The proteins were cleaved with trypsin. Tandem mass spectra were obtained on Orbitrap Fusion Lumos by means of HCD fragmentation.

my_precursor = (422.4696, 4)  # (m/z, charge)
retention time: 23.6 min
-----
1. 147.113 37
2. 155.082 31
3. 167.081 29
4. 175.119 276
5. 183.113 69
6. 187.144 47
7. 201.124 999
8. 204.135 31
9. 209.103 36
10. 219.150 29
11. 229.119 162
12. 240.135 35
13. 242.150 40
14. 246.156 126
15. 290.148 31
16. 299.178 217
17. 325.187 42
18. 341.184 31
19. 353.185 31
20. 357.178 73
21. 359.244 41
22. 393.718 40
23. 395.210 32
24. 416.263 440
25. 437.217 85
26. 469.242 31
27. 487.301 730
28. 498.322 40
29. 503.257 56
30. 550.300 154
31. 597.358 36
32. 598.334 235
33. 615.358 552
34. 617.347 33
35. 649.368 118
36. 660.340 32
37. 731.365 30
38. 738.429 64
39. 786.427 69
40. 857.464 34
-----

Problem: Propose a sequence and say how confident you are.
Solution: KQETTNQAHVLFDR (99%)

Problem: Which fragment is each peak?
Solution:
- y1+, 175.119
- b2-NH3+, 240.135
- y2+, 290.148
- y5++, 325.187
- y6++, 393.718
- y3+, 437.217
- b4-H2O+, 469.242
- y4+, 550.300
- y5+, 649.368
- y6+, 786.427
- y7+, 857.464